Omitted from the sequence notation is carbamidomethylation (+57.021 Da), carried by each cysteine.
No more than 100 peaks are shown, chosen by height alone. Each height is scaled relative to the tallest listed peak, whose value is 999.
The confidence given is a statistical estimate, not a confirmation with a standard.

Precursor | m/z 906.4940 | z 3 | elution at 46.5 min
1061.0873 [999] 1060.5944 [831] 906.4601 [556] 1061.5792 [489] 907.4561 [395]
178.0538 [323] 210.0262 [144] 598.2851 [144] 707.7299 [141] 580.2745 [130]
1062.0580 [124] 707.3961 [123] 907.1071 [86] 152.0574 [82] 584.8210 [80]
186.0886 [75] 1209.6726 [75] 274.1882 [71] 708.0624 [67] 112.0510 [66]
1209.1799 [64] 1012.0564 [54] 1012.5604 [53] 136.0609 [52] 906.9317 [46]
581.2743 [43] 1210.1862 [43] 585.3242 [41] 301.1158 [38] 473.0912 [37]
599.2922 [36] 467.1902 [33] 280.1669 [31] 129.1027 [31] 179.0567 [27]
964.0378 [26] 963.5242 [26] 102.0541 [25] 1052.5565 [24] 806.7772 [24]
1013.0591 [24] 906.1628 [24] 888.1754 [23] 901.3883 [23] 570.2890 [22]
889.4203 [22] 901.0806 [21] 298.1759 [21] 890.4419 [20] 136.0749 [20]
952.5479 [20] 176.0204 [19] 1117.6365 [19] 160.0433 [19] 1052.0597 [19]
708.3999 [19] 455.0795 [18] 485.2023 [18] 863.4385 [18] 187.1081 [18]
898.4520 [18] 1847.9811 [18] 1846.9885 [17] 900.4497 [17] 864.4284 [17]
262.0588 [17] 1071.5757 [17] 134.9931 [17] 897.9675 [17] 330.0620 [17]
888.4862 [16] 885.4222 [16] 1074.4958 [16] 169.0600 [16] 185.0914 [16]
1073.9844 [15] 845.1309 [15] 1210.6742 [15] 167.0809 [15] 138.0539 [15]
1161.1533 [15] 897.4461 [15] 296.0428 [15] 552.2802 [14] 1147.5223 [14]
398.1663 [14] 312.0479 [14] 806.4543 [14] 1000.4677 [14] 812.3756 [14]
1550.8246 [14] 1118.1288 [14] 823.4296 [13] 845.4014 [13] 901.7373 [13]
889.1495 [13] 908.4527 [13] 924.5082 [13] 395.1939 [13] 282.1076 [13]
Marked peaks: 274.1882 y2 +VR; 1071.5757 y10; 584.8210 y11^2 +P; 963.5242 y19^2; 1012.0564 y20^2 +P; 1060.5944 y21^2 +P; 1209.1799 y24^2 +PSI; 806.4543 y24^3; 186.0886 b2 +NA; 301.1158 b3 +D; 398.1663 b4 +P; 485.2023 b5 +S; 598.2851 b6 +I; 1052.0597 y21-NH3^2; 169.0600 b2-NH3; 467.1902 b5-H2O; 580.2745 b6-H2O; 570.2890 a6; 167.0809 internal PS-H2O; 185.0914 internal PS; 280.1669 internal PSI-H2O; 298.1759 internal PSI; 581.2743 b6-H2O M+1; 585.3242 y11^2 M+1; 599.2922 b6 M+1; 1012.5604 y20^2 M+1; 1013.0591 y20^2 M+2; 1052.5565 y21-NH3^2 M+1; 1061.0873 y21^2 M+1; 1209.6726 y24^2 M+1
Match: NADPSIPPPPRAPAPAPPGTVTQVDVR
Certainty: very likely
Modifications: none; Calculated monoisotopic mass: 2716.4297 Da; Intensity explained: 45%; Source protein: Epidermal growth factor receptor kinase substrate 8 (EPS8, Q12929); Species: Homo sapiens; Precursor neutral mass: 2716.460 Da; Termini: one end was not made by the enzyme

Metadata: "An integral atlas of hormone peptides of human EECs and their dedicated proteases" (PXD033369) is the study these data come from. The sample originates from Homo sapiens. Human ileum-derived organoids with doxycycline-inducible NEUROG3 were differentiated into enteroendocrine cells to study prohormone processing. CRISPR-Cas9 knockouts of hormone-processing proteases (PCSK1, PCSK2, PCSK1/PCSK2, CPE, CPB1 and others) were compared with parental and wild-type sibling clones by peptidomics of intracellular lysates and stimulated secretomes, in technical triplicates. Conditions of this sample: genotype: PCSK2 knockout. Protein cleavage by trypsin. Mass spectrometer: Orbitrap Exploris 480.